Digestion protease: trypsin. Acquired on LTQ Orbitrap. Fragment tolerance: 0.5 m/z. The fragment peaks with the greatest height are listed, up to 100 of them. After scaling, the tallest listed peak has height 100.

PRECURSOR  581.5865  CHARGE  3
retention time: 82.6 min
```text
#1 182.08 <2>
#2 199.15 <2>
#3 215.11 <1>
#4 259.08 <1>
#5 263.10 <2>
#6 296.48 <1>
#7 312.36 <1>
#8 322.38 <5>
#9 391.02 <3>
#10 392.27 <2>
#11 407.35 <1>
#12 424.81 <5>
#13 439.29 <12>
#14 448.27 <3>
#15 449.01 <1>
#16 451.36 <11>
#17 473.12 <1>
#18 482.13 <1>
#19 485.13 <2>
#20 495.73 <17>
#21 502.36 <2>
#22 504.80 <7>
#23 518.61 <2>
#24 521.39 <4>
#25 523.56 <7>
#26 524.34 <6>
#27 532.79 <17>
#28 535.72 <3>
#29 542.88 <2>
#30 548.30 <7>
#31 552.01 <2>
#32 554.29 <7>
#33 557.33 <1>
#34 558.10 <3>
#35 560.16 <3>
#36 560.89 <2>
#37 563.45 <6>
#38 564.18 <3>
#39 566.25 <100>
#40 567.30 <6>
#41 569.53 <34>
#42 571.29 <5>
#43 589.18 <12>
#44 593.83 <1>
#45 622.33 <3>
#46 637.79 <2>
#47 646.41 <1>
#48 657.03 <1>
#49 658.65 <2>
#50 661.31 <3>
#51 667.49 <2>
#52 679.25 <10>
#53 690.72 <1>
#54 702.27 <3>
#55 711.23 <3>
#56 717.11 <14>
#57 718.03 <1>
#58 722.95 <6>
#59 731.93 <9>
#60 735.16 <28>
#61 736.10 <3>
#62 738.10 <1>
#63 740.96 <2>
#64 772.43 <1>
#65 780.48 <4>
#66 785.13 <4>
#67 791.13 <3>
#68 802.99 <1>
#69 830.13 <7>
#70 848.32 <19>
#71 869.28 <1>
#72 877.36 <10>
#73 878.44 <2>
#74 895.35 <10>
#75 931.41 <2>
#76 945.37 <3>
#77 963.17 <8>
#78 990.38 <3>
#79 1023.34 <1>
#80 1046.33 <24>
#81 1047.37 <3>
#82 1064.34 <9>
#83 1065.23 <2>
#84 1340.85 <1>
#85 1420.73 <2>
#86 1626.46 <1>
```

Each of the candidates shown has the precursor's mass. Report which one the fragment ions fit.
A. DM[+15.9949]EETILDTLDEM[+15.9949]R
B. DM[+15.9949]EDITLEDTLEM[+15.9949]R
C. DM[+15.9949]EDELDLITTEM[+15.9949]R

Candidate A: DM[+15.9949]EETILDTLDEM[+15.9949]R. Matched fragment ions of the b and y series: 19 for A, 9 for B and 7 for C.

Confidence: 0.99
Assignments: y3 = 451.36, y4 = 566.25, y5 = 679.25, y6 = 780.48, y7 = 895.35, y7(2+) = 448.27, y8(2+) = 504.80, b2 = 263.10, b5 = 622.33, b6 = 735.16, b7 = 848.32, b7(2+) = 424.81, b8 = 963.17, b9 = 1064.34, b9(2+) = 532.79, b10(2+) = 589.18, b12(2+) = 711.23, y4-H2O = 548.30, y5-H2O = 661.31, y7-H2O = 877.36, y7-H2O(2+) = 439.29, y8-H2O = 990.38, y8-H2O(2+) = 495.73, y12-H2O(2+) = 731.93, b6-H2O = 717.11, b8-H2O = 945.37, b9-H2O = 1046.33, b12-H2O(2+) = 702.27, y4+i = 567.30, b6-H2O+i = 718.03, b6+i = 736.10, y7-H2O+i = 878.44, b9-H2O+i = 1047.37, b9+i = 1065.23